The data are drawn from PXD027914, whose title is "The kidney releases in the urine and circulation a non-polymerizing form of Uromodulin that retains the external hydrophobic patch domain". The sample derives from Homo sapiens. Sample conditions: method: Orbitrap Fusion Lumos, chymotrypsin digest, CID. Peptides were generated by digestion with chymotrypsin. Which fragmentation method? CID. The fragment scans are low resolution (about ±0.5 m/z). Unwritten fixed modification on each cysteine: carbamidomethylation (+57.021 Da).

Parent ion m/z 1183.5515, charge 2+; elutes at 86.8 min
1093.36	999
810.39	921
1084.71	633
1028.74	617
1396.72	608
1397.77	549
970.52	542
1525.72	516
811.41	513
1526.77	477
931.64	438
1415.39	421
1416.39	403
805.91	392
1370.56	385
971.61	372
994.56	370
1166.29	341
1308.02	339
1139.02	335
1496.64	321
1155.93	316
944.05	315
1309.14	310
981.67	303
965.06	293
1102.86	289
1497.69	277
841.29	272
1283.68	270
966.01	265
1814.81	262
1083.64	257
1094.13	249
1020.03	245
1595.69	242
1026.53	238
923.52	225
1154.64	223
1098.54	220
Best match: LEAQITDVRQEIECQNQEY
Reliability: confident, 99%
Runners-up: none
PTMs: only the fixed ones | Molecular formula: C98H156N28O38S | Precursor error: +1.2 ppm | Bond coverage: 8 of 18 | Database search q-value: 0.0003 | From protein: Keratin, type I cytoskeletal 9 (KRT9, P35527) | Residues: 419-437 | Species: Homo sapiens | Measured neutral mass: 2365.088 Da | Termini: one end was not made by the enzyme | Stretches of unproven order: L1-D7, C14-Q17, E18-Y19
Peaks accounted for:
1093.36	999 n/a
810.39	921 n/a
1084.71	633 n/a
1028.74	617 b17++
1396.72	608 b12
1397.77	549 b12 iso1
970.52	542 y7
1525.72	516 b13
811.41	513 n/a
1526.77	477 b13 iso1
931.64	438 n/a
1415.39	421 n/a
1416.39	403 n/a
805.91	392 n/a
1370.56	385 n/a
971.61	372 y7 iso1
994.56	370 n/a
1166.29	341 n/a
1308.02	339 n/a
1139.02	335 n/a
1496.64	321 y11
1155.93	316 n/a
944.05	315 n/a
1309.14	310 n/a
981.67	303 n/a
965.06	293 n/a
1102.86	289 n/a
1497.69	277 y11 iso1
841.29	272 y6
1283.68	270 b11
966.01	265 n/a
1814.81	262 n/a
1083.64	257 y8
1094.13	249 n/a
1020.03	245 n/a
1595.69	242 y12
1026.53	238 b9
923.52	225 n/a
1154.64	223 b10
1098.54	220 n/a